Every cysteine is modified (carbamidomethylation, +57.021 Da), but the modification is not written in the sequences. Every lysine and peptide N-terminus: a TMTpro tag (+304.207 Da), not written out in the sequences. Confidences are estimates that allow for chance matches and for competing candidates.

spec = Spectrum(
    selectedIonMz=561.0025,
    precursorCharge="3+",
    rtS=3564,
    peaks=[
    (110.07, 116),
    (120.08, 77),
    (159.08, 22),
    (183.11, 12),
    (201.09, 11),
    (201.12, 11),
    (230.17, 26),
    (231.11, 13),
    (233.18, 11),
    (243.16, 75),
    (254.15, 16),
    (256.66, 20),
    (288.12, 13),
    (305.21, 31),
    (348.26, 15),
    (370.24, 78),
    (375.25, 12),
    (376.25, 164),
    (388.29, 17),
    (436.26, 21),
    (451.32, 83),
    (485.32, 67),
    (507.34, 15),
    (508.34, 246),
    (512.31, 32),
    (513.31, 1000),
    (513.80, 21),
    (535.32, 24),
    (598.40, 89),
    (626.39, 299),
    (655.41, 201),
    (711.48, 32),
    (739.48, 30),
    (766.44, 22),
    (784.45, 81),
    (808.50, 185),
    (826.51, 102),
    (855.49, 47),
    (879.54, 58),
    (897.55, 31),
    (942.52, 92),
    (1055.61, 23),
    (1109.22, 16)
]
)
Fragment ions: 513.31 (b2+), 626.39 (b3+), 508.34 (y2+), 655.41 (y3+), 808.50 (b5-H2O+), 376.25 (b1+), 110.07 (Imm-H), 826.51 (b5+), 942.52 (y6+), 598.40 (a3+), 451.32 (y1+), 784.45 (y4+), 370.24 (b4++), 120.08 (Imm-F), 485.32 (a2+), 879.54 (b6-H2O+), 855.49 (y5+), 711.48 (a4+), 305.21 (whole tag), 897.55 (b6+), 739.48 (b4+), 1055.61 (y7+), 766.44 (y4-H2O+), 159.08 (int(SA)), 513.80 (b7++), 348.26 (a1+), 288.12 (int(SAE)), 183.11 (int(LS-H2O)), 201.09 (int(AE)), 201.12 (int(LS))
ID: AHILSAEFGK - confident, 99%
Modified residues: only the fixed ones
Error: +0.1 ppm
Matched intensity: 92%
Cleavages seen: 9 of 9
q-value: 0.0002
Neutral mass: 1679.986 Da

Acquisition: Sample organism: Rattus norvegicus. Enzyme: trypsin. The measurements were made on Q Exactive HF.